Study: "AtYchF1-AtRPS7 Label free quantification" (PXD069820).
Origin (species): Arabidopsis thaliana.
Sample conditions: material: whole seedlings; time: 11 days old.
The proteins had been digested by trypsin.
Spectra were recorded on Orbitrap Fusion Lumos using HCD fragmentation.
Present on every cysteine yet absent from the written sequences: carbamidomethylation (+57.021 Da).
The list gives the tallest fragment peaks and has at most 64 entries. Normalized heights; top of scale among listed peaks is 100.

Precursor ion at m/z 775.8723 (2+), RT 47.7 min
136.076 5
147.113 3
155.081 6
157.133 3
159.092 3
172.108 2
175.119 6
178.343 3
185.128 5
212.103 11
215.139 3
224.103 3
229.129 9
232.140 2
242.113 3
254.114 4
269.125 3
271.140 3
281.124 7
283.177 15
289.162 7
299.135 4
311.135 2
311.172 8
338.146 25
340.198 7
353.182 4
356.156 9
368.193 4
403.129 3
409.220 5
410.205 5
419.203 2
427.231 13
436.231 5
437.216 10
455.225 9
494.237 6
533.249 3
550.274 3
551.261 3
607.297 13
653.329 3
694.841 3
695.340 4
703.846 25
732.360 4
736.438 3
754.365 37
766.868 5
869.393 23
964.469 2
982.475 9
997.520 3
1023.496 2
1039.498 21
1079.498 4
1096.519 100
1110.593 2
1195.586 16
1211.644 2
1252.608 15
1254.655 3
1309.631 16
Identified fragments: y1 +R at 175.119 | y2 +G at 232.140 | y3 +G at 289.162 | y4 +F at 436.231 | y5 +N at 550.274 | y6 +G at 607.297 | y7 +F at 754.365 | y8 +D at 869.393 | y9 +L at 982.475 | y10 +G at 1039.498 | y11 +G at 1096.519 | y12 +V at 1195.586 | y13 +G at 1252.608 | y14 +G at 1309.631 | y15++ +P at 703.846 | y16++ +G at 732.360 | b3 +SGP at 242.113 | b4 +G at 299.135 | b5 +G at 356.156 | b6 +V at 455.225 | y4-NH3 at 419.203 | y5-NH3 at 533.249 | y9-H2O at 964.469 | y11-NH3 at 1079.498 | y15-H2O++ at 694.841 | b3-H2O at 224.103 | b4-H2O at 281.124 | b5-H2O at 338.146 | b6-H2O at 437.216 | b7-H2O at 494.237 | b8-H2O at 551.261 | a4 at 271.140 | a6 at 427.231 | prec-H2O++ at 766.868 | internal GP at 155.081 | internal GPG at 212.103 | internal GPGG at 269.125 | internal PGGV at 311.172 | internal PGGVG at 368.193 | y15-H2O++ isotope at 695.340
Suggested sequence: SGPGGVGGLDFGNFGGR
Assignment confidence: 0.99
Alternative assignments: n/a
Elemental formula: C67H99N21O22
Monoisotopic mass: 1549.7274 Da
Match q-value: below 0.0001
Observed mass: 1549.730 Da
Order not fixed by the main ion series: none